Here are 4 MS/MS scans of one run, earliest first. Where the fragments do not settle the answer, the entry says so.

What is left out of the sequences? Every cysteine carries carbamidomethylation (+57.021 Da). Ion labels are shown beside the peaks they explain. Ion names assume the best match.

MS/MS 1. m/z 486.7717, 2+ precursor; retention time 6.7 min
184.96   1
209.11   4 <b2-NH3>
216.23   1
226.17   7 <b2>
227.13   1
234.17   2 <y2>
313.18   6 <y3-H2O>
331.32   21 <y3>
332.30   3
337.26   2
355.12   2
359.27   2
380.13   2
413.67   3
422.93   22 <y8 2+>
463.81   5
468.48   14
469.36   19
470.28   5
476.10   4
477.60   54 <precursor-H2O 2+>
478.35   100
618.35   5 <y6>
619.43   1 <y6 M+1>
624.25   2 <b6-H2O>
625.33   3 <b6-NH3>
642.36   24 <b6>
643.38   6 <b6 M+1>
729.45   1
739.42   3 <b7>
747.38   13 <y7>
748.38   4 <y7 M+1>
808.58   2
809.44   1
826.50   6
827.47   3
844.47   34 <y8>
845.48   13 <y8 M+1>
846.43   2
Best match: KPETSVPSK
Certainty: 0.99
Lower-ranked matches: none in contention
Precursor error: +0.1 ppm; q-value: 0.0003

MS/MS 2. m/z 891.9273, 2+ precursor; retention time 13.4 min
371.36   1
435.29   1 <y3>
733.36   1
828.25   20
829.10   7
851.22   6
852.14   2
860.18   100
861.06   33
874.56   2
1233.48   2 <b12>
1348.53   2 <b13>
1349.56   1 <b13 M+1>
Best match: VM(+15.99)ATTGGTNLRDDIM(+15.99)R
Certainty: 0.60
Lower-ranked matches: none in contention

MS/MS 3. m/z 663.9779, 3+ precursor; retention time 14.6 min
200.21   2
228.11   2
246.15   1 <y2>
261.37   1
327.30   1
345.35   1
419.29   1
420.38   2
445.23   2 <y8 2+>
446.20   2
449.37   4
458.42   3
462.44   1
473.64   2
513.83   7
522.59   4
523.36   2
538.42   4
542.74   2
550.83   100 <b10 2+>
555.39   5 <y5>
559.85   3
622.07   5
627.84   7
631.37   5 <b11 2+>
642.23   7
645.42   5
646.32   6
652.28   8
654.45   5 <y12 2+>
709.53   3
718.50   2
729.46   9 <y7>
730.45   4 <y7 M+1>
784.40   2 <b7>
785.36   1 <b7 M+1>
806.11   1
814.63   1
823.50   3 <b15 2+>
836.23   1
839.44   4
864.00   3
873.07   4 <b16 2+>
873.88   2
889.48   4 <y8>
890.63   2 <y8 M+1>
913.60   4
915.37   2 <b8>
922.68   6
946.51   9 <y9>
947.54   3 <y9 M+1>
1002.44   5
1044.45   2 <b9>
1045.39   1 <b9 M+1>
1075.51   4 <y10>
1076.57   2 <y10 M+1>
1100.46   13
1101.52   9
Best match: SMHQAQTMEGCSSPIVVK
Certainty: 0.55
Lower-ranked matches: AM(+15.99)HQAQTMEGCSSPIVVK (0.25); AMHQSQTMEGCSSPIVVK (0.15)

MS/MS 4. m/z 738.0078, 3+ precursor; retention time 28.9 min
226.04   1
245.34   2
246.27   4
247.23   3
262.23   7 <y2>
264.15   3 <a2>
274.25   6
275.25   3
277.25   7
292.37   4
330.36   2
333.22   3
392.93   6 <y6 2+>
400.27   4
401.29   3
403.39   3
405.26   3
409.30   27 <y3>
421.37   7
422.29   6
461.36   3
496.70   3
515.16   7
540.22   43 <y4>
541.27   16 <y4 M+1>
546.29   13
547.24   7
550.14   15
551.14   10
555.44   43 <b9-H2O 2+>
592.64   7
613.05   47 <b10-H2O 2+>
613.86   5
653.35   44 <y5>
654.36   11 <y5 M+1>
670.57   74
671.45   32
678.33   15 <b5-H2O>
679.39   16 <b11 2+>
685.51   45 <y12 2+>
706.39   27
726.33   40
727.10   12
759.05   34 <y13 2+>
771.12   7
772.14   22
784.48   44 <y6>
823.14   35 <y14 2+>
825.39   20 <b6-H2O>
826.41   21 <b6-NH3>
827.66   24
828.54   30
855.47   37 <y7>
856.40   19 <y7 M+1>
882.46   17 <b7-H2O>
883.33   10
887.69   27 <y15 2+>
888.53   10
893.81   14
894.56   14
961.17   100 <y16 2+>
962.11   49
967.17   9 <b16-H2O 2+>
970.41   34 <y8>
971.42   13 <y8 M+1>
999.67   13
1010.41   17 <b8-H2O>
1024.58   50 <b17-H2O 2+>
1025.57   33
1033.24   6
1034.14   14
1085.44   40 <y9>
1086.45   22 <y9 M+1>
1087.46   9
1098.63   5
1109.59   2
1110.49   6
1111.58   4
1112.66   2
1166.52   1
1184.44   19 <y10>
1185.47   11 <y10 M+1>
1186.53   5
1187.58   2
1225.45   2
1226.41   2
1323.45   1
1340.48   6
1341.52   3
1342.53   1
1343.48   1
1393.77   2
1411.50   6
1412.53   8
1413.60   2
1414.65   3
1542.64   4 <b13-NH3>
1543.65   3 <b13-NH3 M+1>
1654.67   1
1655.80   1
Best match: QYFEQFGKVDDAMLMFDK
Certainty: 0.99
Lower-ranked matches: none in contention
Precursor error: -0.0 ppm; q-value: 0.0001

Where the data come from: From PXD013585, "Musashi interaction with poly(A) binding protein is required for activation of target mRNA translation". Sample from Xenopus laevis. Experimental condition: material: oocytes; extract: glutathione pull-down, in-gel tryptic digest. The protein sample was treated with trypsin for digestion. Spectra were acquired on LTQ Orbitrap Velos. Fragments were measured at unit resolution, so match them within 0.5 m/z.